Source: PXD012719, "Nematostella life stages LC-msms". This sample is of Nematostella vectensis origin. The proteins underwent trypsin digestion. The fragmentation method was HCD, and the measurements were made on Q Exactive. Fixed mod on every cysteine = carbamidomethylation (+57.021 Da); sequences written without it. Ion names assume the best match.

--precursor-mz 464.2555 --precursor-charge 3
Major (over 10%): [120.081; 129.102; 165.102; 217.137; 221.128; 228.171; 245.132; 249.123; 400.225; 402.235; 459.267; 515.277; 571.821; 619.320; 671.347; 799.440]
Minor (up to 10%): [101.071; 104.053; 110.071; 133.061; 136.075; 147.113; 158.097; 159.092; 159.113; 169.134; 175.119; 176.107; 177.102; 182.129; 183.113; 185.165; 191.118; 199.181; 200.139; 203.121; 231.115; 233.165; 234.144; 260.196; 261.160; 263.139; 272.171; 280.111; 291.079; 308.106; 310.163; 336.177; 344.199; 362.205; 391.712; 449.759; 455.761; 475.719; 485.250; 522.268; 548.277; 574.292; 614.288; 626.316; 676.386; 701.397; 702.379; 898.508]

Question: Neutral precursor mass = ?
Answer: 1389.745 Da. Working: subtract the proton mass 1.00728 from the m/z, then multiply by 3.

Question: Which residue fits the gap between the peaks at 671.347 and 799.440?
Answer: A residue mass of 128.095, that of lysine (K), matches the observed gap of 128.093.

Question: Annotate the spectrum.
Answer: 101.071: imm Q, 104.053: imm M, 120.081: imm F, 175.119: y1, 217.137: internal IM-CO, 221.128: a2, 228.171: internal VK, 231.115: b2-H2O, 233.165: internal FI-CO, 245.132: internal IM, 249.123: b2, 261.160: internal FI, 336.177: y6^2+, 344.199: b3-H2O, 362.205: b3, 391.712: y7-NH3^2+, 400.225: y7^2+, 449.759: y8^2+, 459.267: y4, 515.277: y9^2+, 571.821: y10^2+, 574.292: y5, 671.347: y6, 799.440: y7, 898.508: y8

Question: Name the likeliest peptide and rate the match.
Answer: TFIMVKPDGVQR [0.99]